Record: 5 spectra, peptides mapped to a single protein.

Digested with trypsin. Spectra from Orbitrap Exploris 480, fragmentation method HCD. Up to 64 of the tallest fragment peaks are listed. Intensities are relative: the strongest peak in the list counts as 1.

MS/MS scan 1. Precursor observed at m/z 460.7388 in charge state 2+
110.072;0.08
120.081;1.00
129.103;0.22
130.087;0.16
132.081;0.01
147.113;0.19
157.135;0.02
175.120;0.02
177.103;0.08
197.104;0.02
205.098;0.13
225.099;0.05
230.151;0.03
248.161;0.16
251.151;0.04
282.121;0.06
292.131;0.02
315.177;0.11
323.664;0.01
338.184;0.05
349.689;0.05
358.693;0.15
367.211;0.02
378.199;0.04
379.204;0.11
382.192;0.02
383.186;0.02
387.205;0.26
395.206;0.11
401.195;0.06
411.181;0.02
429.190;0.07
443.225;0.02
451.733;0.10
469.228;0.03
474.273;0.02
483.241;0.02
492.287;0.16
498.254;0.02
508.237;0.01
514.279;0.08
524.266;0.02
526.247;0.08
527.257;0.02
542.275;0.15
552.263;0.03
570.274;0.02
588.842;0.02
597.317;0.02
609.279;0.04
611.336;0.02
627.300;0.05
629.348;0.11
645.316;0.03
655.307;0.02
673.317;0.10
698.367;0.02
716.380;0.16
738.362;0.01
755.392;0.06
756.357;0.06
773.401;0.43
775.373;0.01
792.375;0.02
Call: FGSHLMTK
ID confidence: 99%
Peak assignments:
110.072;0.08 H immonium
120.081;1.00 F immonium
129.103;0.22 y1-H2O
130.087;0.16 y1-NH3
132.081;0.01 n/a
147.113;0.19 y1
157.135;0.02 n/a
175.120;0.02 n/a
177.103;0.08 a2
197.104;0.02 int(SH-CO)
205.098;0.13 b2
225.099;0.05 int(SH)
230.151;0.03 y2-H2O
248.161;0.16 y2
251.151;0.04 int(HL)
282.121;0.06 int(GSH)
292.131;0.02 b3
315.177;0.11 y5 2+
323.664;0.01 n/a
338.184;0.05 int(SHL)
349.689;0.05 y6-H2O 2+
358.693;0.15 y6 2+
367.211;0.02 n/a
378.199;0.04 y7-H2O 2+
379.204;0.11 y3
382.192;0.02 int(HLM)
383.186;0.02 n/a
387.205;0.26 y7 2+
395.206;0.11 int(GSHL)
401.195;0.06 a4
411.181;0.02 b4-H2O
429.190;0.07 b4
443.225;0.02 n/a
451.733;0.10 precursor-H2O 2+
469.228;0.03 int(SHLM)
474.273;0.02 y4-H2O
483.241;0.02 int(HLMT)
492.287;0.16 y4
498.254;0.02 n/a
508.237;0.01 n/a
514.279;0.08 a5
524.266;0.02 b5-H2O
526.247;0.08 n/a
527.257;0.02 n/a
542.275;0.15 b5
552.263;0.03 n/a
570.274;0.02 n/a
588.842;0.02 n/a
597.317;0.02 n/a
609.279;0.04 n/a
611.336;0.02 y5-H2O
627.300;0.05 n/a
629.348;0.11 y5
645.316;0.03 a6
655.307;0.02 b6-H2O
673.317;0.10 b6
698.367;0.02 y6-H2O
716.380;0.16 y6
738.362;0.01 n/a
755.392;0.06 y7-H2O
756.357;0.06 b7-H2O
773.401;0.43 y7
775.373;0.01 n/a
792.375;0.02 n/a

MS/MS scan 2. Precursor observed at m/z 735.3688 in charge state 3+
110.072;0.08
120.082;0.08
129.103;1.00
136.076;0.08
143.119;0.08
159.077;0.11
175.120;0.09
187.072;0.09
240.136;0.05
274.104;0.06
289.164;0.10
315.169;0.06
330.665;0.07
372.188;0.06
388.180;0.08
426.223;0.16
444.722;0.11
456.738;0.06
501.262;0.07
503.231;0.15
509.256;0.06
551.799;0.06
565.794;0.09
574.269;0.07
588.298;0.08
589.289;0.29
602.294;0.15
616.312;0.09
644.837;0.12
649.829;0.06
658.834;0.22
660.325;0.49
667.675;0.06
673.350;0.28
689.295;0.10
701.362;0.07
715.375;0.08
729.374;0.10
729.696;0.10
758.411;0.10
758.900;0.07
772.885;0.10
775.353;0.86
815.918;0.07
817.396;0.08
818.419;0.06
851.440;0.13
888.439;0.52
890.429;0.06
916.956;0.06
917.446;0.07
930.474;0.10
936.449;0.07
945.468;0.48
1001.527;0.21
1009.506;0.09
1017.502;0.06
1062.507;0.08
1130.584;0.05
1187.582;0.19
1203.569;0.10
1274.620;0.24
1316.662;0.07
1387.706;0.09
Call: GEKGMADKLSGELLDAYHNR
ID confidence: 99%
Peak assignments:
110.072;0.08 H immonium
120.082;0.08 n/a
129.103;1.00 n/a
136.076;0.08 Y immonium
143.119;0.08 n/a
159.077;0.11 a2
175.120;0.09 y1
187.072;0.09 b2
240.136;0.05 n/a
274.104;0.06 int(SGE)
289.164;0.10 y2
315.169;0.06 b3
330.665;0.07 y5 2+
372.188;0.06 b4
388.180;0.08 y6 2+
426.223;0.16 y3
444.722;0.11 y7 2+
456.738;0.06 b9-H2O 2+
501.262;0.07 y8 2+
503.231;0.15 b5
509.256;0.06 b10 2+
551.799;0.06 n/a
565.794;0.09 n/a
574.269;0.07 b6
588.298;0.08 n/a
589.289;0.29 y4
602.294;0.15 b12 2+
616.312;0.09 n/a
644.837;0.12 n/a
649.829;0.06 b13-H2O 2+
658.834;0.22 b13 2+
660.325;0.49 y5
667.675;0.06 n/a
673.350;0.28 y18 3+
689.295;0.10 b7
701.362;0.07 n/a
715.375;0.08 b14 2+
729.374;0.10 precursor-H2O 3+
729.696;0.10 precursor-NH3 3+
758.411;0.10 y13 2+
758.900;0.07 n/a
772.885;0.10 b15 2+
775.353;0.86 y6
815.918;0.07 y14 2+
817.396;0.08 b8
818.419;0.06 n/a
851.440;0.13 y15 2+
888.439;0.52 y7
890.429;0.06 n/a
916.956;0.06 y16 2+
917.446;0.07 n/a
930.474;0.10 b9
936.449;0.07 n/a
945.468;0.48 y17 2+
1001.527;0.21 y8
1009.506;0.09 y18 2+
1017.502;0.06 b10
1062.507;0.08 n/a
1130.584;0.05 n/a
1187.582;0.19 y10
1203.569;0.10 b12
1274.620;0.24 y11
1316.662;0.07 b13
1387.706;0.09 y12

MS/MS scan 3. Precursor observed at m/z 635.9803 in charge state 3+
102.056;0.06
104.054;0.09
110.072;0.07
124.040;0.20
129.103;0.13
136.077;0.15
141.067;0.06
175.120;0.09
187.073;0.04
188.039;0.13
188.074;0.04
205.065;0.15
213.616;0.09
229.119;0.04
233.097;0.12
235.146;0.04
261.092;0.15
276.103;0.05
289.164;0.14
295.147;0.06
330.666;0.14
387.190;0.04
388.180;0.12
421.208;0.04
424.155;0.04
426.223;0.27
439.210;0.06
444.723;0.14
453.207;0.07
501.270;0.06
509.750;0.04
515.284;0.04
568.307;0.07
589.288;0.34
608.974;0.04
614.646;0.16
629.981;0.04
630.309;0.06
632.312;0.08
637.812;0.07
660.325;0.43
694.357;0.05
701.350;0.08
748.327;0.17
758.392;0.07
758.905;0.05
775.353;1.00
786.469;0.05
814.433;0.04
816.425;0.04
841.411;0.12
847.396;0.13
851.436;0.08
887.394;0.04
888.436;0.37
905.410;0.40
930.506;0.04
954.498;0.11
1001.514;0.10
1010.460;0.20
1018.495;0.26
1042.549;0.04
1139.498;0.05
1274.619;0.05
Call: GM[+15.9949]ADKLSGELLDAYHNR
ID confidence: 99%
Peak assignments:
102.056;0.06 E immonium
104.054;0.09 M immonium
110.072;0.07 H immonium
124.040;0.20 n/a
129.103;0.13 n/a
136.077;0.15 Y immonium
141.067;0.06 b2-CH4SO
175.120;0.09 y1
187.073;0.04 int(AD)
188.039;0.13 n/a
188.074;0.04 n/a
205.065;0.15 b2
213.616;0.09 y3 2+
229.119;0.04 int(LD)
233.097;0.12 n/a
235.146;0.04 n/a
261.092;0.15 n/a
276.103;0.05 b3
289.164;0.14 y2
295.147;0.06 y4 2+
330.666;0.14 y5 2+
387.190;0.04 int(LSGE)
388.180;0.12 y6 2+
421.208;0.04 n/a
424.155;0.04 n/a
426.223;0.27 y3
439.210;0.06 n/a
444.723;0.14 y7 2+
453.207;0.07 b9 2+
501.270;0.06 y8 2+
509.750;0.04 b10 2+
515.284;0.04 n/a
568.307;0.07 n/a
589.288;0.34 y4
608.974;0.04 n/a
614.646;0.16 precursor-CH4SO 3+
629.981;0.04 precursor-H2O 3+
630.309;0.06 precursor-NH3 3+
632.312;0.08 b6
637.812;0.07 y11 2+
660.325;0.43 y5
694.357;0.05 y12 2+
701.350;0.08 n/a
748.327;0.17 n/a
758.392;0.07 n/a
758.905;0.05 n/a
775.353;1.00 y6
786.469;0.05 n/a
814.433;0.04 n/a
816.425;0.04 n/a
841.411;0.12 b9-CH4SO
847.396;0.13 n/a
851.436;0.08 y15 2+
887.394;0.04 b9-H2O
888.436;0.37 y7
905.410;0.40 b9
930.506;0.04 n/a
954.498;0.11 b10-CH4SO
1001.514;0.10 y8
1010.460;0.20 n/a
1018.495;0.26 b10
1042.549;0.04 n/a
1139.498;0.05 n/a
1274.619;0.05 y11

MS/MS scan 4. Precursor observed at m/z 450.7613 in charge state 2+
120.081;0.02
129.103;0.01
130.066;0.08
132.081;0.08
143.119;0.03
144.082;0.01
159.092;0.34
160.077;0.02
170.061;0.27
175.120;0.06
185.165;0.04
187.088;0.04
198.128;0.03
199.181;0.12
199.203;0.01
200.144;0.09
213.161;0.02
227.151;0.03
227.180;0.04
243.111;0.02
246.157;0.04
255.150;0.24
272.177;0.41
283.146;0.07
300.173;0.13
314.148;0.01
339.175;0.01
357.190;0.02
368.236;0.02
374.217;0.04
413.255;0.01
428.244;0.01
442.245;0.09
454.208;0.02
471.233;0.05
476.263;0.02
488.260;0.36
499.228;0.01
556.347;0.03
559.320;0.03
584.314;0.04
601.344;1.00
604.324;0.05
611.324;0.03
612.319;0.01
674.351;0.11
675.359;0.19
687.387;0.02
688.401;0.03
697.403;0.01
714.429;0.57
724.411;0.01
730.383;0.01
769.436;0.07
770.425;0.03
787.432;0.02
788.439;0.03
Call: WLINQAR
ID confidence: 99%
Peak assignments:
120.081;0.02 n/a
129.103;0.01 n/a
130.066;0.08 n/a
132.081;0.08 n/a
143.119;0.03 n/a
144.082;0.01 n/a
159.092;0.34 W immonium
160.077;0.02 n/a
170.061;0.27 n/a
175.120;0.06 y1
185.165;0.04 n/a
187.088;0.04 n/a
198.128;0.03 n/a
199.181;0.12 n/a
199.203;0.01 n/a
200.144;0.09 n/a
213.161;0.02 n/a
227.151;0.03 n/a
227.180;0.04 n/a
243.111;0.02 int(NQ)
246.157;0.04 y2
255.150;0.24 n/a
272.177;0.41 a2
283.146;0.07 n/a
300.173;0.13 b2
314.148;0.01 int(NQA)
339.175;0.01 n/a
357.190;0.02 y3-NH3
368.236;0.02 n/a
374.217;0.04 y3
413.255;0.01 b3
428.244;0.01 n/a
442.245;0.09 precursor-NH3 2+
454.208;0.02 n/a
471.233;0.05 y4-NH3
476.263;0.02 n/a
488.260;0.36 y4
499.228;0.01 n/a
556.347;0.03 n/a
559.320;0.03 n/a
584.314;0.04 y5-NH3
601.344;1.00 y5
604.324;0.05 n/a
611.324;0.03 n/a
612.319;0.01 n/a
674.351;0.11 n/a
675.359;0.19 n/a
687.387;0.02 n/a
688.401;0.03 n/a
697.403;0.01 y6-NH3
714.429;0.57 y6
724.411;0.01 n/a
730.383;0.01 n/a
769.436;0.07 n/a
770.425;0.03 n/a
787.432;0.02 n/a
788.439;0.03 n/a

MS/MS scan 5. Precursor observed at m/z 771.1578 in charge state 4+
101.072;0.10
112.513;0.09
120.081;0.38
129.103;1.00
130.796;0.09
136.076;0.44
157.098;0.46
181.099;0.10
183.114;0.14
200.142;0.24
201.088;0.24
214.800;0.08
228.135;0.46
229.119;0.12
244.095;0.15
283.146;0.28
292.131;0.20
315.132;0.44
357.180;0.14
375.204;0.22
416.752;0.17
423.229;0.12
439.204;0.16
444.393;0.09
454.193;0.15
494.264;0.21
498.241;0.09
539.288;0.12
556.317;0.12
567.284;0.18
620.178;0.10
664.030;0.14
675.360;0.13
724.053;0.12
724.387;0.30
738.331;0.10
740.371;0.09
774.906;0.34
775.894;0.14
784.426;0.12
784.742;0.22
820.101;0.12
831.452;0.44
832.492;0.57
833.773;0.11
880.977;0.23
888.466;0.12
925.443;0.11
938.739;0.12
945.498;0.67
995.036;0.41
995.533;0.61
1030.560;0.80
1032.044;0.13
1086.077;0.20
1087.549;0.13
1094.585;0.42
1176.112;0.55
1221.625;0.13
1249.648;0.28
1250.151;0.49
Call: GVAENLFYQAVEVLAEKSGEDPLKAFEK
ID confidence: 99%
Peak assignments:
101.072;0.10 Q immonium
112.513;0.09 n/a
120.081;0.38 F immonium
129.103;1.00 a2
130.796;0.09 n/a
136.076;0.44 Y immonium
157.098;0.46 b2
181.099;0.10 n/a
183.114;0.14 n/a
200.142;0.24 a3
201.088;0.24 int(AE)
214.800;0.08 n/a
228.135;0.46 b3
229.119;0.12 int(VE)
244.095;0.15 int(EN)
283.146;0.28 n/a
292.131;0.20 int(YQ)
315.132;0.44 int(AEN)
357.180;0.14 b4
375.204;0.22 int(NLF)
416.752;0.17 y7 2+
423.229;0.12 y3
439.204;0.16 n/a
444.393;0.09 n/a
454.193;0.15 b5-NH3
494.264;0.21 y4
498.241;0.09 n/a
539.288;0.12 n/a
556.317;0.12 n/a
567.284;0.18 b6-NH3
620.178;0.10 n/a
664.030;0.14 n/a
675.360;0.13 n/a
724.053;0.12 n/a
724.387;0.30 n/a
738.331;0.10 n/a
740.371;0.09 n/a
774.906;0.34 y14 2+
775.894;0.14 n/a
784.426;0.12 n/a
784.742;0.22 n/a
820.101;0.12 n/a
831.452;0.44 y15 2+
832.492;0.57 y7
833.773;0.11 n/a
880.977;0.23 y16 2+
888.466;0.12 n/a
925.443;0.11 n/a
938.739;0.12 n/a
945.498;0.67 y17 2+
995.036;0.41 y18 2+
995.533;0.61 y18 2+ iso1
1030.560;0.80 y19 2+
1032.044;0.13 n/a
1086.077;0.20 y20-NH3 2+
1087.549;0.13 n/a
1094.585;0.42 y20 2+
1176.112;0.55 y21 2+
1221.625;0.13 b23-H2O 2+
1249.648;0.28 y22 2+
1250.151;0.49 y22 2+ iso1

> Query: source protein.
Small ribosomal subunit protein uS7 (rpsG, A0A4P6HMJ3, Solidesulfovibrio carbinolicus).

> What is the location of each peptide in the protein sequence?
FGSHLMTK (18-25), GVAENLFYQAVEVLAEKSGEDPLKAFEK (37-64), WLINQAR (103-109), GEKGMADKLSGELLDAYHNR (112-131), GMADKLSGELLDAYHNR (115-131).

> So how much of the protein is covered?
40% (63 of 156 residues).